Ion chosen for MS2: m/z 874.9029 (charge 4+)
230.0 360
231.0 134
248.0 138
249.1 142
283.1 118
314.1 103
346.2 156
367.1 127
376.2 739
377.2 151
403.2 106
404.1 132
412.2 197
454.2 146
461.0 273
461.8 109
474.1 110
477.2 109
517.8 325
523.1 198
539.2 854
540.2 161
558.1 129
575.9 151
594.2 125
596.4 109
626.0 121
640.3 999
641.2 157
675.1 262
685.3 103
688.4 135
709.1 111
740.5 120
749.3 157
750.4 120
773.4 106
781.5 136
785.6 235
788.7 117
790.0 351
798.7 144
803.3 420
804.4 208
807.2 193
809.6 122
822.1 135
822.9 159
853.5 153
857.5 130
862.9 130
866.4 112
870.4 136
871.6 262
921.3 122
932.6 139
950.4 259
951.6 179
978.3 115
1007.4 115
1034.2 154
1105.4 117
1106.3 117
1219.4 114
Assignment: [+229.1629]-HSS[+79.9663]ADNLANEM[+15.9949]TYITETEDVFYTYK[+229.1629]
Posterior probability: 70%
Next best: [+229.1629]-HS[+79.9663]SADNLANEM[+15.9949]TYITETEDVFYTYK[+229.1629] (25%)
Explained peaks (top candidate): 367.1 = b1, 376.2 = y1, 377.2 = y1 M+1, 404.1 = b5 2+, 412.2 = b6-H3PO4 2+, 454.2 = b2, 517.8 = b7 2+, 539.2 = y2, 540.2 = y2 M+1, 594.2 = b4-H3PO4, 640.3 = y3, 641.2 = y3 M+1, 709.1 = b5-H3PO4, 790.0 = b12-H2O 2+, 798.7 = b12 2+, 803.3 = y4, 804.4 = y4 M+1, 807.2 = b5, 870.4 = prec-H2O 4+, 921.3 = b6, 950.4 = y5, 978.3 = b15-H2O 2+, 1007.4 = b8-H3PO4, 1105.4 = b8, 1219.4 = b9

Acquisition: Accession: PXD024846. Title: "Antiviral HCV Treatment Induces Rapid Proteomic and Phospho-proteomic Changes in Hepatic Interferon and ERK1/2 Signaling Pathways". In terms of species, the sample is from Homo sapiens. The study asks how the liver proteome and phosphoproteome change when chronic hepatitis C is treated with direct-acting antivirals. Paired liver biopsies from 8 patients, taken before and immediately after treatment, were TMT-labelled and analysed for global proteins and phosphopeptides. The mass spectrometer used for acquisition was Orbitrap Fusion. Fragment masses are of low resolution, good to about 0.5 m/z.